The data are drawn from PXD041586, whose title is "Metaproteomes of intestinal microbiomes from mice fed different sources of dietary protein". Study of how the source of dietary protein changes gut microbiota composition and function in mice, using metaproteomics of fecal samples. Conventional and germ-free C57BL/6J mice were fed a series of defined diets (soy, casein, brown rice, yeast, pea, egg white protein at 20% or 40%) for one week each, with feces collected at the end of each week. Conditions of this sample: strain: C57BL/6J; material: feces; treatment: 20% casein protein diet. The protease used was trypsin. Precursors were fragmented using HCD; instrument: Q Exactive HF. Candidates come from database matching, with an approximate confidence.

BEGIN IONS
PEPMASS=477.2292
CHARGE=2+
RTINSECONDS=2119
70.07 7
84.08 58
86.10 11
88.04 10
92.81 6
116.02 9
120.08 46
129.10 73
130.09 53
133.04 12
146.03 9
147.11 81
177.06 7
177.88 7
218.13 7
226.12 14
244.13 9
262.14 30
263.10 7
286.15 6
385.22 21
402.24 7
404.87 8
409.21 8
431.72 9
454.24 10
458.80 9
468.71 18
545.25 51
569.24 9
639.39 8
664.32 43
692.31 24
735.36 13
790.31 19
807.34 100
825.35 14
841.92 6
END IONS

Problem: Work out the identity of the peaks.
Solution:
147.11 y1+
262.14 y2+
409.21 y3+
569.24 y4+
286.15 b2+
385.22 b3+
545.25 b4+
692.31 b5+
807.34 b6+
129.10 y1-H2O+
130.09 y1-NH3+
244.13 y2-H2O+
790.31 b6-NH3+
664.32 a5+
468.71 prec-NH3++
84.08 K-NH3 immonium
88.04 D immonium
120.08 F immonium
133.04 C(cam) immonium

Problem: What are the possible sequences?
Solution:
* REVC(cam)FDK | 0.98

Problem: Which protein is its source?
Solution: Pancreatic triacylglycerol lipase (Pnlip, Q6P8U6, Mus musculus), residues 17 to 23; the same sequence is also encoded elsewhere (other genes: 1).